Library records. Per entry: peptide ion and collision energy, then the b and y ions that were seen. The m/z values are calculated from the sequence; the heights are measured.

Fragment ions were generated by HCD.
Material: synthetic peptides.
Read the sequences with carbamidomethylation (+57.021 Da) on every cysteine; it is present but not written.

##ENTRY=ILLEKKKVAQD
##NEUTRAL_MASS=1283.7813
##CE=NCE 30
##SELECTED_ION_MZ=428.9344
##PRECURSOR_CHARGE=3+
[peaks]
* 134.045 <16> "y1"
* 227.175 <29> "b2"
* 262.103 <6> "y2"
* 333.140 <6> "y3"
* 408.751 <16> "y7++"
* 473.272 <10> "y8++"
* 529.814 <76> "y9++"
* 560.304 <6> "y5"
* 586.356 <100> "y10++"
* 688.399 <9> "y6"
* 816.494 <8> "y7"
* 945.536 <8> "y8"

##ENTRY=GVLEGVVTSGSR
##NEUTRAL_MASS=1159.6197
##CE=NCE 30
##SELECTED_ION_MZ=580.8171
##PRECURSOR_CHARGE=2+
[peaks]
* 157.097 <16> "b2"
* 175.119 <5> "y1"
* 262.151 <1> "y2"
* 270.181 <25> "b3"
* 319.172 <7> "y3"
* 399.224 <10> "b4"
* 406.204 <15> "y4"
* 456.245 <5> "b5"
* 502.772 <6> "y10++"
* 507.252 <42> "y5"
* 555.314 <7> "b6"
* 606.321 <74> "y6"
* 654.382 <2> "b7"
* 705.389 <18> "y7"
* 762.410 <100> "y8"
* 891.453 <58> "y9"
* 1004.537 <17> "y10"

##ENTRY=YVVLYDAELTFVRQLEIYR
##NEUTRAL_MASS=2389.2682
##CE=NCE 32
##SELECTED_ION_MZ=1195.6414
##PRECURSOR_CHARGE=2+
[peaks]
* 175.119 <22> "y1"
* 263.139 <22> "b2"
* 362.207 <17> "b3"
* 451.266 <22> "y3"
* 719.414 <17> "y11++"
* 819.454 <100> "y13++"

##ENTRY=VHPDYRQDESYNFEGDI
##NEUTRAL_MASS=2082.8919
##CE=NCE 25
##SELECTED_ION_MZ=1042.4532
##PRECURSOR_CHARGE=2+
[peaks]
* 237.135 <100> "b2"
* 433.193 <4> "y4"
* 449.214 <7> "b4"
* 612.278 <4> "b5"
* 694.304 <6> "y6"
* 752.826 <11> "b12++"
* 826.360 <10> "b13++"
* 890.882 <31> "b14++"
* 919.392 <10> "b15++"
* 924.390 <36> "y15++"
* 976.906 <34> "b16++"
* 992.919 <19> "y16++"
* 1011.464 <7> "b8"
* 1140.507 <5> "b9"
* 1390.602 <4> "b11"
* 1635.692 <7> "y13"
* 1847.772 <28> "y15"

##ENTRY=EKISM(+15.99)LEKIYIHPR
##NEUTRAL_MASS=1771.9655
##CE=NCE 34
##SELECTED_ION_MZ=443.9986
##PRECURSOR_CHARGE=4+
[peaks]
* 136.589 <2> "y2++"
* 137.082 <2> "y3+++"
* 175.119 <47> "y1"
* 205.119 <13> "y3++"
* 258.145 <5> "b2"
* 261.661 <4> "y4++"
* 272.172 <100> "y2"
* 309.524 <1> "y7+++"
* 343.193 <6> "y5++"
* 371.229 <10> "b3"
* 390.233 <3> "y9+++"
* 399.735 <7> "y6++"
* 409.231 <49> "y3"
* 439.245 <3> "y10+++"
* 463.782 <16> "y7++"
* 468.255 <10> "y11+++"
* 505.950 <4> "y12+++"
* 522.315 <24> "y4"
* 528.303 <7> "y8++"
* 544.805 <2> "b9++"
* 584.846 <11> "y9++"
* 605.296 <2> "b5"
* 685.378 <46> "y5"
* 701.879 <17> "y11++"
* 718.380 <4> "b6"
* 798.462 <20> "y6"
* 926.557 <5> "y7"
* 1055.600 <2> "y8"
* 1168.684 <1> "y9"

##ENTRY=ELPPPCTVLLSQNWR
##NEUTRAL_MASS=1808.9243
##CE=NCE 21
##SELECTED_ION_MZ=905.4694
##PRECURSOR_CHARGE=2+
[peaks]
* 690.332 <2> "y5"
* 735.880 <2> "y12++"
* 784.406 <100> "y13++"
* 916.500 <1> "y7"
* 1470.752 <2> "y12"

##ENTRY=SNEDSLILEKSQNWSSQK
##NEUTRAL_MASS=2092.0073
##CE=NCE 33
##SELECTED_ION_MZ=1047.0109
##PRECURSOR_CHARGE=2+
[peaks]
* 147.113 <19> "y1"
* 202.082 <59> "b2"
* 275.171 <18> "y2"
* 331.125 <50> "b3"
* 362.203 <74> "y3"
* 446.152 <64> "b4"
* 449.235 <100> "y4"
* 533.184 <55> "b5"
* 646.268 <77> "b6"
* 749.358 <54> "y6"
* 759.352 <50> "b7"
* 964.448 <74> "y8"
* 1092.543 <53> "y9"
* 1221.586 <41> "y10"
* 1334.670 <42> "y11"

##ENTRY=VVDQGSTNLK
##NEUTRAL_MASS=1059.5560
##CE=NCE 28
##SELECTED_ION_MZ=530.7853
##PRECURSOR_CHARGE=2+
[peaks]
* 147.113 <3> "y1"
* 199.144 <28> "b2"
* 314.171 <7> "b3"
* 374.240 <2> "y3"
* 431.717 <3> "y8++"
* 475.287 <2> "y4"
* 481.251 <3> "y9++"
* 562.320 <6> "y5"
* 619.341 <26> "y6"
* 747.400 <14> "y7"
* 862.427 <100> "y8"
* 961.495 <14> "y9"